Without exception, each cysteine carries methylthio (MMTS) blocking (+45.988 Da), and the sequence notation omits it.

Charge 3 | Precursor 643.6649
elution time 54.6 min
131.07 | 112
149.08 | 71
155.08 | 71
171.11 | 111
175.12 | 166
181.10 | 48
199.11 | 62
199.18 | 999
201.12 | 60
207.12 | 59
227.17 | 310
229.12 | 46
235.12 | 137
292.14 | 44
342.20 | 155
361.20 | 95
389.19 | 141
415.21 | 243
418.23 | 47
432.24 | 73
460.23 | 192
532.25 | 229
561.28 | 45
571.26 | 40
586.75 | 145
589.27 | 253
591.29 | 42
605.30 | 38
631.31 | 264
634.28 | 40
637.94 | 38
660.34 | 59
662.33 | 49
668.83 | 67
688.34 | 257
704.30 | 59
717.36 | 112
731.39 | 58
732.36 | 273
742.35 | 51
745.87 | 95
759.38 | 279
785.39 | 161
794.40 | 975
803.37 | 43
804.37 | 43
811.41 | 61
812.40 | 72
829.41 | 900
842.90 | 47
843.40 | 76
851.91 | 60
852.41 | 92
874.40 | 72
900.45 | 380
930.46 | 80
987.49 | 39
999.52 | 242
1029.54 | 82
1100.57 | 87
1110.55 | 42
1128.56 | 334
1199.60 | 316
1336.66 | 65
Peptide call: LLDPGPHAEVAPTVNNER (secure)
Mods: none
Formula: C83H133N25O28
Mass error: -1.2 ppm
Observed mass: 1927.973 Da
Stretches of unproven order: N15-E17
Labelled peaks: {"155.08": "int. PG", "171.11": "int. VA", "175.12": "y1", "181.10": "int. PT-H2O", "199.11": "int. PT", "199.18": "a2", "201.12": "int. TV", "207.12": "int. PH-CO", "227.17": "b2", "229.12": "int. LD", "235.12": "int. PH", "292.14": "int. GPH", "342.20": "b3", "389.19": "int. PGPH", "415.21": "y7^2+", "460.23": "int. PGPHA", "532.25": "y4", "589.27": "int. PGPHAE", "605.30": "int. PHAEVA", "631.31": "y5", "668.83": "y12^2+", "717.36": "y13^2+", "732.36": "y6", "745.87": "y14^2+", "785.39": "y15-H2O^2+", "794.40": "y15^2+", "811.41": "y7-H2O", "812.40": "y7-NH3", "829.41": "y7", "842.90": "y16-H2O^2+", "843.40": "y16-NH3^2+", "851.91": "y16^2+", "852.41": "y16^2+ isotope", "900.45": "y8", "930.46": "b9", "999.52": "y9", "1029.54": "b10", "1100.57": "b11", "1110.55": "y10-H2O", "1128.56": "y10", "1199.60": "y11", "1336.66": "y12"}

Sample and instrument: Sample from Marchantia polymorpha. The digest was prepared with trypsin. Instrument: Orbitrap Exploris 480 (fragmentation by HCD).